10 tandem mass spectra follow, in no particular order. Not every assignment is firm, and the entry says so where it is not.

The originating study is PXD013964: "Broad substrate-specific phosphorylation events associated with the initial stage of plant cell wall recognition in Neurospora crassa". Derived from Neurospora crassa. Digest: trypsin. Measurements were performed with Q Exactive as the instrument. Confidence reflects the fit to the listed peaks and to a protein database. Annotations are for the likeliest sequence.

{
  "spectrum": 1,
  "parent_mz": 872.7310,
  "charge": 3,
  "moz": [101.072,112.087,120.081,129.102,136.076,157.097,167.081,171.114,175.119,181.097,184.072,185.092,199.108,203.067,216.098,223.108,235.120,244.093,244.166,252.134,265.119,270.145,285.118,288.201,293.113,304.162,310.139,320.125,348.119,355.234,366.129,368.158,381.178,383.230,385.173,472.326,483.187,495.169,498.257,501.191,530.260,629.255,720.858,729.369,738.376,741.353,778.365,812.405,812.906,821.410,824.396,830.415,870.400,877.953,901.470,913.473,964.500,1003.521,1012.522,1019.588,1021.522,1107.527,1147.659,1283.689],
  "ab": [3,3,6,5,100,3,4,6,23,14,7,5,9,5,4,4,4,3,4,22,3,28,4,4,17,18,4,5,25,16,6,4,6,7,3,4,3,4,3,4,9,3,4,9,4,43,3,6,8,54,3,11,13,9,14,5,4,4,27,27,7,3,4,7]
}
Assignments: Imm-R-NH3 = 112.09 | Imm-Y = 136.08 | internal PS-CO = 157.10 | internal PS-H2O = 167.08 | internal PT-CO = 171.11 | y1+ = 175.12 | internal PT-H2O = 181.10 | internal PS = 185.09 | internal PT = 199.11 | b2+ = 203.07 | internal PTA-H2O = 252.13 | internal YE-CO = 265.12 | internal PTA = 270.15 | internal YE = 293.11 | y2+ = 304.16 | b3-H2O+ = 348.12 | b3+ = 366.13 | internal PTAI = 383.23 | b4+ = 495.17 | y4+ = 530.26 | y12-H3PO4++ = 729.37 | y6+ = 741.35 | y12++ = 778.37 | y14-H3PO4++ = 821.41 | y7-H3PO4+ = 824.40 | y14++ = 870.40 | y15-H3PO4++ = 877.95 | y16-H3PO4++ = 913.47 | y18-H3PO4++ = 1012.52 | y9-H3PO4+ = 1107.53
Interpretation: DSYEPTAIPSPPRPWT(ph)PNPEER (confidence 0.95)
Mass error: +0.7 ppm
Explained intensity: 70%

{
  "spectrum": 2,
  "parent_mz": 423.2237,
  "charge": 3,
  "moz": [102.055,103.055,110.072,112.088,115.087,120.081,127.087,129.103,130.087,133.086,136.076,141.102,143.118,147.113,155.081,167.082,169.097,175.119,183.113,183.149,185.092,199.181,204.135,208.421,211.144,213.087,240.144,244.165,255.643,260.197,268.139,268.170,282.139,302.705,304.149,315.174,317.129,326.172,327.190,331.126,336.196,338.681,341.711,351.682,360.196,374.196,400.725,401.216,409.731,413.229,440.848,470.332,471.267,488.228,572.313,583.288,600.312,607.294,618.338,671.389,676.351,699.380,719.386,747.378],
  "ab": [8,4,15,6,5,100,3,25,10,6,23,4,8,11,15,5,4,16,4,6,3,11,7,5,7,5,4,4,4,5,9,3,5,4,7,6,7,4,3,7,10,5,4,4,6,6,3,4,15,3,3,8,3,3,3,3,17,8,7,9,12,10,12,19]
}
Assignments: Imm-H = 110.07 | Imm-R-NH3 = 112.09 | y1+ = 175.12 | a2+ = 199.18 | y4++ = 255.64 | y6-H3PO4++ = 338.68 | y3+ = 413.23 | y6-H3PO4+ = 676.35
Interpretation: LLPGLPS(ph)PHTR (confidence 0.70)

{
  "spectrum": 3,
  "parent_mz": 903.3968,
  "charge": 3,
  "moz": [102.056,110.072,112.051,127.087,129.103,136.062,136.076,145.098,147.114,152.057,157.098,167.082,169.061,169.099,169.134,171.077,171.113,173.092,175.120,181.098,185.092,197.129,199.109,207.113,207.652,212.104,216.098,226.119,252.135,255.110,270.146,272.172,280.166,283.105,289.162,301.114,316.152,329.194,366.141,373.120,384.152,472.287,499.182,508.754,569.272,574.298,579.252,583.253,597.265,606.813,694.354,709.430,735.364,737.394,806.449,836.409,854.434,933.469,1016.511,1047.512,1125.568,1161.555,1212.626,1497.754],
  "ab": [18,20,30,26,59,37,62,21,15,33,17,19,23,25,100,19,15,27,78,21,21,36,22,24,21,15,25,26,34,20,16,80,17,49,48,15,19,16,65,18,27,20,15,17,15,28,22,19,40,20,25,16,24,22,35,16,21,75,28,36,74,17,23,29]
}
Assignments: a1+ = 102.06 | Imm-H = 110.07 | b2-H2O+ = 169.06 | y1+ = 175.12 | b3-H2O+ = 283.11 | b3+ = 301.11 | y6-NH3++ = 316.15 | b4-H2O+ = 384.15 | b5-H2O+ = 499.18 | y10-H3PO4++ = 508.75 | internal PSSTSH = 597.27 | y12-H3PO4++ = 606.81 | y7+ = 735.36 | y8+ = 836.41 | y9+ = 933.47 | y10-H3PO4+ = 1016.51 | y21-H3PO4++ = 1047.51 | y12-H3PO4+ = 1212.63 | y15-H3PO4+ = 1497.75
Interpretation: EGNTDPSSTSHPTSPVT(ph)PTSASSLDR (confidence 0.90)
Mass error: +2.8 ppm
Explained intensity: 30%

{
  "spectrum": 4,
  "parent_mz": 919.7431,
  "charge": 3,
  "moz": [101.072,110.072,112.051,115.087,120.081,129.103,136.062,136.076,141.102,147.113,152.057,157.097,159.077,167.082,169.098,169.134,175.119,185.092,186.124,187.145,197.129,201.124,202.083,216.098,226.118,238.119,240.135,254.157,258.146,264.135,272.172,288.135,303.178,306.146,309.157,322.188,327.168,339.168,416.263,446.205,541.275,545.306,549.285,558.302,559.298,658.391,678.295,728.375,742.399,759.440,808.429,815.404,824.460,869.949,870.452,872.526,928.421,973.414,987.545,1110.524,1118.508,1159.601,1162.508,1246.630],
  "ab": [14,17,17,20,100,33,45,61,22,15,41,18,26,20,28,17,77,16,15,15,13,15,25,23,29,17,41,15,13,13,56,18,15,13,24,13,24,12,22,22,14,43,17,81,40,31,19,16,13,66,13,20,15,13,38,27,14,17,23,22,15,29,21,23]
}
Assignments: Imm-Q = 101.07 | a2+ = 129.10 | b2+ = 157.10 | y1+ = 175.12 | b3-H2O+ = 240.14 | b3+ = 258.15 | b4-H3PO4+ = 327.17 | y3+ = 416.26 | y4+ = 545.31 | y5+ = 658.39 | b6+ = 678.30 | y6+ = 759.44 | y7+ = 872.53 | b9-H3PO4+ = 973.41 | y8+ = 987.55 | y20++ = 1118.51 | y10+ = 1159.60 | y11+ = 1246.63
Interpretation: VGTS(ph)PRPES(ph)PAASNSGDDLTIEQLR (confidence 0.90)
Mass error: +0.7 ppm
Explained intensity: 32%

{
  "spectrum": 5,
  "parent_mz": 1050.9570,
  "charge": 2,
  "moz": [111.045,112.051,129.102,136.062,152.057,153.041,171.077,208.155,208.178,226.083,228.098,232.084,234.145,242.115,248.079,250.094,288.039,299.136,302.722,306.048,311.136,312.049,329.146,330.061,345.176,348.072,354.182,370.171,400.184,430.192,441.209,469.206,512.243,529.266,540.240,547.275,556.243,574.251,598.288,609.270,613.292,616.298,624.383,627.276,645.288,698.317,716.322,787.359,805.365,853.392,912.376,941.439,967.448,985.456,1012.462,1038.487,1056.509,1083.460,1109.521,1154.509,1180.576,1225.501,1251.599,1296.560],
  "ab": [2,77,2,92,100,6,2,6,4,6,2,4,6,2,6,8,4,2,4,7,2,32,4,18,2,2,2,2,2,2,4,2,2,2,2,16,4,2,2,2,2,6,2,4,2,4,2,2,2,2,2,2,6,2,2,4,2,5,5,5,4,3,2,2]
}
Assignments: y1-H2O+ = 129.10 | b3-H2O+ = 228.10 | y2+ = 234.15 | b4-H2O+ = 329.15 | y3-H2O+ = 345.18 | b5-H2O+ = 430.19 | y5-H2O+ = 529.27 | y5+ = 547.28 | b7-H2O+ = 574.25 | y6-H3PO4+ = 616.30 | b8-H2O+ = 645.29 | b9-H2O+ = 716.32 | b10-H2O+ = 787.36 | b10+ = 805.37 | y8+ = 912.38 | y11-H3PO4+ = 985.46 | y12-H3PO4+ = 1056.51 | y13+ = 1225.50 | y14+ = 1296.56
Interpretation: ASSTTGSAAAAAAGGGPTS(ph)PSESK (confidence 0.90)
Mass error: -0.7 ppm
Explained intensity: 12%

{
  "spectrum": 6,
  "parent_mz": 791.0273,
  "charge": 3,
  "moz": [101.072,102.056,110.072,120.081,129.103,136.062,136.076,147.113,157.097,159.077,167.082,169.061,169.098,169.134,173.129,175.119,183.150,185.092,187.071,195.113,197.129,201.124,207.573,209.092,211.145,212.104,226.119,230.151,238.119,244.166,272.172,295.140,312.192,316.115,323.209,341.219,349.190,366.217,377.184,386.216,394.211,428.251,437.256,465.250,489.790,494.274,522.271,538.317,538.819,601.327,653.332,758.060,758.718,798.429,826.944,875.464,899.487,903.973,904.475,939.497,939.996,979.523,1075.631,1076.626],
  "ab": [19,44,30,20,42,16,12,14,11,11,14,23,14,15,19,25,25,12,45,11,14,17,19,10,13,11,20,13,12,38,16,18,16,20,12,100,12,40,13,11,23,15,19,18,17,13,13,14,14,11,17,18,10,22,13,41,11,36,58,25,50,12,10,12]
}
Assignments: Imm-Q = 101.07 | Imm-E = 102.06 | y1-H2O+ = 129.10 | y1+ = 147.11 | y2+ = 244.17 | y3-H2O+ = 323.21 | y3+ = 341.22 | y4+ = 428.25 | y9+ = 899.49
Interpretation: S(ph)GEPLTKVDS(ph)AVQGLEATSPPK (confidence 0.35); alternatively SGEPLT(ph)KVDS(ph)AVQGLEATSPPK (confidence 0.15); alternatively SPAES(ph)ENSNFTSISQRGINPR (confidence 0.10); alternatively S(ph)GEPLT(ph)KVDSAVQGLEATSPPK (confidence 0.10)

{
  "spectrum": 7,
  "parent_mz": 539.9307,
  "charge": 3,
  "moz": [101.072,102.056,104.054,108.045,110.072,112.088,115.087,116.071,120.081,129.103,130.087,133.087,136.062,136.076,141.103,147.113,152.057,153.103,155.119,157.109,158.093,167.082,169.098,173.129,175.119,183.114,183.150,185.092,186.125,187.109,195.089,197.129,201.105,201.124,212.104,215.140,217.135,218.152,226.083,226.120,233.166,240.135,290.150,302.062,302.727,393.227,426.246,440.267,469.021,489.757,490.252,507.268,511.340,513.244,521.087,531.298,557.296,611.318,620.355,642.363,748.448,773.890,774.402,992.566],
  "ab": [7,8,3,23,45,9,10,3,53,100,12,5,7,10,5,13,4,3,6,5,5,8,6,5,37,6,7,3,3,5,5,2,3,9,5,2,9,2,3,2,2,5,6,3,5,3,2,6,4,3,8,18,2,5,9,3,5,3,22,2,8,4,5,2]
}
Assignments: Imm-E = 102.06 | Imm-R-NH3 = 112.09 | Imm-F = 120.08 | y1-H2O+ = 157.11 | y1-NH3+ = 158.09 | y1+ = 175.12 | b2-H2O+ = 240.14 | y3+ = 393.23 | y4+ = 507.27 | y9-H3PO4++ = 531.30 | y5+ = 620.36 | y6+ = 748.45 | y8+ = 992.57
Interpretation: KENSS(ph)PFKINAFR (confidence 0.95)
Mass error: -0.6 ppm
Explained intensity: 30%

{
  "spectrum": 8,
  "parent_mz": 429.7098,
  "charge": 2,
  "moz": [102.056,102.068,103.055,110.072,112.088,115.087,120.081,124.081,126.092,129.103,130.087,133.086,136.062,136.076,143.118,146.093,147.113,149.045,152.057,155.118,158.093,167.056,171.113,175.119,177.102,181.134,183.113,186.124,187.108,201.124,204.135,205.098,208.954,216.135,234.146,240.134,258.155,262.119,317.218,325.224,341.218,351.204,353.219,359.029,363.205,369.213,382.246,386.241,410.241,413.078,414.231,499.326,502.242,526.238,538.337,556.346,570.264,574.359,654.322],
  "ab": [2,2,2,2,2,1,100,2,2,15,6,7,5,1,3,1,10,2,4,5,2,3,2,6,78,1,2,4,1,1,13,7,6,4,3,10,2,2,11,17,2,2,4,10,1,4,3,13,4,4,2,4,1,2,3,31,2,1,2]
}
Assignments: Imm-F = 120.08 | y1-H2O+ = 129.10 | y1-NH3+ = 130.09 | internal GL-CO = 143.12 | y1+ = 147.11 | internal GL = 171.11 | a2+ = 177.10 | y2-H2O+ = 186.12 | y2-NH3+ = 187.11 | y2+ = 204.14 | b2+ = 205.10 | b3+ = 262.12 | y3+ = 317.22 | y4-H3PO4+ = 386.24 | y5-H3PO4+ = 499.33 | y6-H3PO4+ = 556.35 | y6+ = 654.32
Interpretation: GFGLS(ph)LGK (confidence 0.99)
Mass error: +0.3 ppm
Explained intensity: 68%

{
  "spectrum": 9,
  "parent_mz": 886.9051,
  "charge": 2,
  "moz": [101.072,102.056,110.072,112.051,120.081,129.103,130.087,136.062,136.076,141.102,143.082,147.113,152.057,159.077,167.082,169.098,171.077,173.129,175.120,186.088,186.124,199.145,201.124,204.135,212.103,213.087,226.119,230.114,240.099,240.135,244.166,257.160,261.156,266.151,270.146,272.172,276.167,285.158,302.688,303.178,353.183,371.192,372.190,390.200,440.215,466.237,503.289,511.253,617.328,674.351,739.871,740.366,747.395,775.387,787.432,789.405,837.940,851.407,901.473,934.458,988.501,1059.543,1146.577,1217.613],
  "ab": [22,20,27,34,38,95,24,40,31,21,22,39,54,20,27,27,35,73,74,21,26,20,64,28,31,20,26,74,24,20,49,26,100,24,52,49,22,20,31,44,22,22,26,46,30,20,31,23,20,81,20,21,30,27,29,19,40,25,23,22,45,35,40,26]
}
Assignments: Imm-E = 102.06 | y1-H2O+ = 129.10 | y1-NH3+ = 130.09 | y1+ = 147.11 | a2+ = 173.13 | y2-H2O+ = 186.12 | b2+ = 201.12 | y2+ = 204.14 | internal ASA-H2O = 212.10 | internal ASA = 230.11 | y3+ = 261.16 | b3-H3PO4+ = 270.15 | internal NLG = 285.16 | b4-H3PO4+ = 371.19 | y4-H2O+ = 372.19 | y4+ = 390.20 | y5+ = 503.29 | y6+ = 617.33 | y7+ = 674.35 | y8+ = 787.43 | y9+ = 901.47 | y10+ = 988.50 | y11+ = 1059.54 | y12+ = 1146.58 | y13+ = 1217.61
Interpretation: SLS(ph)TSASASNLGNLEGGK (confidence 0.70); alternatively SLST(ph)SASASNLGNLEGGK (confidence 0.15); alternatively SLSTS(ph)ASASNLGNLEGGK (confidence 0.15)
Localization is not certain.

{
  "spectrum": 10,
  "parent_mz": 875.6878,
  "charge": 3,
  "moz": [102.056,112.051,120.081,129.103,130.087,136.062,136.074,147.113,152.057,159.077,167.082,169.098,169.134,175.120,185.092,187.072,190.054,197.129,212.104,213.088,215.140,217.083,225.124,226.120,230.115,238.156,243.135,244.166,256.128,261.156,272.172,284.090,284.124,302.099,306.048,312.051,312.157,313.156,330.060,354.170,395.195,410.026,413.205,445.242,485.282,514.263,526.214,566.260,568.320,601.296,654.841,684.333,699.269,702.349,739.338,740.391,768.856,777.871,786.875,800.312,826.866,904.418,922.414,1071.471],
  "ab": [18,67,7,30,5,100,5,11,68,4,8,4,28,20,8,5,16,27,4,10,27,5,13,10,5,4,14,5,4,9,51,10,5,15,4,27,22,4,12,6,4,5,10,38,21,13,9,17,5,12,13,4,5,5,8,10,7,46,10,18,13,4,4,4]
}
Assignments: a1+ = 102.06 | y1-H2O+ = 129.10 | y1-NH3+ = 130.09 | y1+ = 147.11 | internal AGT-H2O = 212.10 | a2+ = 215.14 | b2-H2O+ = 225.12 | internal AGT = 230.12 | b2+ = 243.14 | internal GTP = 256.13 | y2+ = 261.16 | internal EGD-H2O = 284.09 | internal EGD = 302.10 | internal PVD = 312.16 | b3-H2O+ = 354.17 | internal TPVD = 413.21 | y4+ = 445.24 | y5-H3PO4+ = 514.26 | b5-H2O+ = 526.21 | y6-H3PO4+ = 601.30 | y6+ = 699.27 | y7-H3PO4+ = 702.35 | y7+ = 800.31
Interpretation: ELEGDEAGTGTPVDTS(ph)SVTSS(ph)PSNK (confidence 0.25); alternatively ELEGDEAGTGTPVDT(ph)SSVTSS(ph)PSNK (confidence 0.25); alternatively ELEGDEAGTGTPVDTSS(ph)VTSS(ph)PSNK (confidence 0.20); alternatively ELEGDEAGTGT(ph)PVDTSSVTSS(ph)PSNK (confidence 0.15)
Localization is not certain.